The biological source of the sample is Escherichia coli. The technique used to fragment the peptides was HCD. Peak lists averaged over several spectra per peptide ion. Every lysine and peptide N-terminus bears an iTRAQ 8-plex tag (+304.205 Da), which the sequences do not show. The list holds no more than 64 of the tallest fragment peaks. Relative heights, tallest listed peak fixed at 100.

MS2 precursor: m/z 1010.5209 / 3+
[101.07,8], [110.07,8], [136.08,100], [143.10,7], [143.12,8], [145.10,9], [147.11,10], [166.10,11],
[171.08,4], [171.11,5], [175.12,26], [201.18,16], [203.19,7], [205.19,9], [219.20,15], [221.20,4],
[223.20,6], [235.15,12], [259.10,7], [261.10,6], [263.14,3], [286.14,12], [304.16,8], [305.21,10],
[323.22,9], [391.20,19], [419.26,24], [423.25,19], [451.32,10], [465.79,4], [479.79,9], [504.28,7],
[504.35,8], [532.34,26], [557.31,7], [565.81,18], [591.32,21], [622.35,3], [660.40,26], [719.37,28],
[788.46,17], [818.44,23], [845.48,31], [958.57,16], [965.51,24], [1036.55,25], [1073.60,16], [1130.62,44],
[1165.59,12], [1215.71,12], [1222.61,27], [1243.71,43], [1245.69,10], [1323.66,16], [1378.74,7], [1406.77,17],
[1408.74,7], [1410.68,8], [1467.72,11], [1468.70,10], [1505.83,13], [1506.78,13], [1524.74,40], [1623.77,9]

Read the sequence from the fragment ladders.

The 3+ precursor at m/z 1010.5209 corresponds to a neutral mass of 3028.541 Da.

For the y series, read from the C-terminus and start from water plus a proton (19.018):
y1 175.12: +156.10 = R
y2 304.16: +129.04 = E
y3 391.20: +87.04 = S
y4 504.28: +113.08 = L/I
y5 591.32: +87.04 = S
y6 719.37: +128.05 = Q
y7 818.44: +99.07 = V
y8 965.51: +147.07 = F
y9 1036.55: +71.04 = A
y10 1165.59: +129.04 = E
y11 1222.61: +57.02 = G
y12 1323.66: +101.05 = T
y14 1467.72: +144.06 = a gap that may be G + S (this step gives no order)
y15 1524.74: +57.02 = G
Remainder from the last y ion to MH+: 1504.81 = unidentified residues

From the N-terminus, the b series, with one proton (1.007) as its origin:
b1 419.26: +418.25 = N with the terminal +304.21
b2 532.34: +113.08 = L/I
b3 660.40: +128.06 = Q
b4 788.46: +128.06 = Q
b5 845.48: +57.02 = G
b6 958.57: +113.09 = L/I
b7 1073.60: +115.03 = D
b8 1130.62: +57.02 = G
b9 1243.71: +113.09 = L/I
b10 1406.77: +163.06 = Y
b11 1505.83: +99.06 = V

Sequence with mass gaps: NLQQGLDGLYVG[gap 144.06]TGEAFVQSLSER. L = Leu or Ile.

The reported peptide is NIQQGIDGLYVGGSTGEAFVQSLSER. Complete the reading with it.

Gap 144.06 -> GS (144.053)
The peptide's calculated mass is 3028.541 Da.

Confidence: confident
Peak identities: 101.07 imm. Q; 136.08 imm. Y; 143.12 int GI-CO; 171.11 int GI; 175.12 y1; 235.15 int YV-CO; 263.14 int YV; 286.14 int GID; 304.16 y2; 305.21 tag ion; 391.20 y3; 419.26 b1; 504.28 y4; 504.35 a2; 532.34 b2; 591.32 y5; 660.40 b3; 719.37 y6; 788.46 b4; 818.44 y7; 845.48 b5; 958.57 b6; 965.51 y8; 1036.55 y9; 1073.60 b7; 1130.62 b8; 1165.59 y10; 1215.71 a9; 1222.61 y11; 1243.71 b9; 1323.66 y12; 1406.77 b10; 1467.72 y14; 1505.83 b11; 1524.74 y15